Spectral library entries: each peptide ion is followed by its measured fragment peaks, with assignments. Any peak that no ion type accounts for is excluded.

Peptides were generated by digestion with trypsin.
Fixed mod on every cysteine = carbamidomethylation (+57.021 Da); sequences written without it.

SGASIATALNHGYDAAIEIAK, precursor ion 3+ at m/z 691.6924
145.061	999	b2
147.113	378	y1
157.133	98	int(IA-CO)
159.077	118	int(AS)
185.128	202	int(IA)
198.087	225	b3-H2O
201.123	274	y2-NH3
215.139	243	int(IE-CO)
216.098	730	b3
218.150	572	y2
243.133	114	int(IE)
285.120	912	b4-H2O
303.131	359	b4
331.234	269	y3
398.202	304	b5-H2O
460.277	221	y4
594.302	85	y11(2+)
715.431	87	y7
1050.550	372	y10
1187.602	125	y11
Probability: 0.99